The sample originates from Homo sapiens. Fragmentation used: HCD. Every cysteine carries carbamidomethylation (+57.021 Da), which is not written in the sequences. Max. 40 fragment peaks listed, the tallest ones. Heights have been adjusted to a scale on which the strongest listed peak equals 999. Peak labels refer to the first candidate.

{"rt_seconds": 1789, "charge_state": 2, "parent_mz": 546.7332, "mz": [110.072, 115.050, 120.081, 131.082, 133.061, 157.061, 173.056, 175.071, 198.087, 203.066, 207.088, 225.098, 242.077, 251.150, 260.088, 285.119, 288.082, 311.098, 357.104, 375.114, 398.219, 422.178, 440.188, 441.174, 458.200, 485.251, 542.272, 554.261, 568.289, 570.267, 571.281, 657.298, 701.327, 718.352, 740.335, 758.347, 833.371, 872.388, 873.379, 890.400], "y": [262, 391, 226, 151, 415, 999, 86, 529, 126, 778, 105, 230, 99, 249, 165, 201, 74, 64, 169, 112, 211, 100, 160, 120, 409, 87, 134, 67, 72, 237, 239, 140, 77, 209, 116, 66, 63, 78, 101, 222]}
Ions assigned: 110.072 = imm(H), 115.050 = y(1)-H2O+, 120.081 = imm(F), 133.061 = y(1)+, 173.056 = internal DG, 175.071 = a(2)+, 203.066 = b(2)+, 207.088 = internal HS-H2O, 225.098 = internal HS, 242.077 = b(3)-H2O+, 251.150 = internal LH, 260.088 = b(3)+, 288.082 = internal DGD, 357.104 = b(4)-H2O+, 375.114 = b(4)+, 398.219 = internal FLH, 440.188 = y(4)-H2O+, 441.174 = y(4)-NH3+, 458.200 = y(4)+, 485.251 = internal FLHS, 554.261 = y(5)-NH3+, 571.281 = y(5)+, 701.327 = y(6)-NH3+, 718.352 = y(6)+, 833.371 = y(7)+, 872.388 = y(8)-H2O+, 873.379 = y(8)-NH3+, 890.400 = y(8)+
ID: SDGDFLHSTN
Est. probability: 99%
Runners-up: none found
Chemical formula: C45H65N13O19 | Mass error: -0.1 ppm | Matched intensity: 71% | Source protein: Ceramide transfer protein (CERT1, Q9Y5P4) | Residues: 212-221 | Residues whose order the peaks leave open: S1-D2, H7-T9